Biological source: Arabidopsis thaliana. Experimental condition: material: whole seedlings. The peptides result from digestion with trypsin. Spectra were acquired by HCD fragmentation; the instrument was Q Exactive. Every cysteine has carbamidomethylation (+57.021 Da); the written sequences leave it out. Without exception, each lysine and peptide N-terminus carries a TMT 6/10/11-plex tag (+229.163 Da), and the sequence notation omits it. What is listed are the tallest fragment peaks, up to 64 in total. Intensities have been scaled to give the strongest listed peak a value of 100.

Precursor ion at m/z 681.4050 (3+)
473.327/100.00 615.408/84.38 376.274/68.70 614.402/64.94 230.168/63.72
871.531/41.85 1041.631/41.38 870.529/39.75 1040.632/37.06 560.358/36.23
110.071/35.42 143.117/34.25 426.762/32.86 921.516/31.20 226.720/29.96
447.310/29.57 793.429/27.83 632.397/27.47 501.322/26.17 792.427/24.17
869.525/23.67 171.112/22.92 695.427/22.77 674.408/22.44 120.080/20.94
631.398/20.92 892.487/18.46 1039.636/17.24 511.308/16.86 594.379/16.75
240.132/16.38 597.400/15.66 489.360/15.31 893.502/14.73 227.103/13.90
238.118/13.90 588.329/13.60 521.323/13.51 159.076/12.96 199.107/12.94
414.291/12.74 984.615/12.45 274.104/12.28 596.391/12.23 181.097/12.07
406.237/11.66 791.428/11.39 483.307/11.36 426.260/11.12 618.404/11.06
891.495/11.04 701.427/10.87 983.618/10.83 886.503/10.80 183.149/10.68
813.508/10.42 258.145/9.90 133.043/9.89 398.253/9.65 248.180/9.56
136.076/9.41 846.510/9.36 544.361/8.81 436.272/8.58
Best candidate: ALSLPTGLGIVCASPK [very strong, 99%]
Precursor mass error: -3.9 ppm
Bond coverage: 10 of 15
Organism: Arabidopsis thaliana
Neutral mass: 2041.193 Da
Peak annotations:
mz,ion
133.043,imm C(cam)
230.168,intact tag
376.274,y1
414.291,b2
473.327,y2
483.307,b3-H2O
501.322,b3
560.358,y3
596.391,b4-H2O
614.402,b4
631.398,y4
791.428,y5
869.525,b7
1039.636,b9